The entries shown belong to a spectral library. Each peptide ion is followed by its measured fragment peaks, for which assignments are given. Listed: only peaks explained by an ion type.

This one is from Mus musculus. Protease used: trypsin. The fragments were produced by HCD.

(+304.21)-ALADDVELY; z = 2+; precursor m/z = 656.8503
302.098	113	int. ADD
376.251	163	b1
489.334	332	b2
560.371	171	b3
675.398	117	b4
790.425	999	b5
889.489	199	b6
1018.535	190	b7
Posterior probability: 0.99

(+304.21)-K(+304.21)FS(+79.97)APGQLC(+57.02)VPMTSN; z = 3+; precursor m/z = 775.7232
120.080	92	immonium F
161.091	80	int. TS-CO
189.086	110	int. TS
201.105	306	int. PM-CO
203.065	126	y2-NH3
220.092	186	y2
229.099	372	int. PM
283.139	122	int. PGQ
305.213	176	intact tag
312.136	100	int. PMT-H2O
321.139	164	y3
330.147	285	int. PMT
369.260	89	b1++
417.179	102	int. PMTS
442.794	87	b2++
477.305	210	b3-H3PO4++
512.823	807	b4-H3PO4++
531.221	80	y5-H2O
532.205	116	y5-NH3
549.231	540	y5
561.812	94	b4++
589.860	190	b6-H3PO4++
638.849	81	b6++
653.889	999	b7-H3PO4++
702.878	504	b7++
710.431	613	b8-H3PO4++
759.419	311	b8++
790.446	519	b9-H3PO4++
839.434	175	b9++
839.981	159	b10-H3PO4++
953.603	123	b3-H3PO4
1024.639	169	b4-H3PO4
Posterior probability: 0.99

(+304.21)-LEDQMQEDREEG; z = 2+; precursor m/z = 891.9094
305.214	259	intact tag
390.303	106	a1
418.298	211	b1
473.199	177	y4-NH3
490.225	999	y4
605.252	322	y5
662.367	429	b3
725.351	150	b9++
790.425	375	b4
882.902	95	prec-H2O++
921.464	271	b5
993.390	92	y8
1049.518	132	b6
1103.440	194	y9-H2O
1104.423	231	y9-NH3
1121.449	893	y9
1236.476	276	y10
1293.590	178	b8
1365.516	134	y11
Posterior probability: 0.99

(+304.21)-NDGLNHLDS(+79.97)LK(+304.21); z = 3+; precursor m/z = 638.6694
110.071	558	immonium H
223.155	42	int. HL-CO
251.150	61	int. HL
252.108	51	int. NH
305.214	104	intact tag
419.256	56	b1
451.319	481	y1
469.735	60	b6-NH3++
478.249	300	b6++
499.800	76	y6-H3PO4++
534.283	187	b2
564.403	141	y2
583.790	54	b8-NH3++
591.305	227	b3
626.814	194	b9-H3PO4++
633.424	231	y3-H3PO4
641.875	52	y9-H3PO4++
676.394	127	a4
683.356	45	b10-H3PO4++
704.389	263	b4
748.451	564	y4-H3PO4
790.436	83	a5
818.431	999	b5
861.534	210	y5-H3PO4
927.494	36	a6
938.461	37	b6-NH3
955.489	80	b6
1183.601	45	b8
Posterior probability: 0.99

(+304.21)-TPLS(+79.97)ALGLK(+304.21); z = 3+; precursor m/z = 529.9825
282.705	33	y2++
305.214	110	intact tag
378.267	30	a1
406.261	701	b1
451.319	999	y1
564.402	242	y2
588.402	37	a3
616.397	177	b3
621.424	814	y3
685.418	498	b4-H3PO4
734.508	105	y4
756.455	731	b5-H3PO4
854.432	30	b5
869.542	34	b6-H3PO4
926.559	130	b7-H3PO4
Posterior probability: 0.99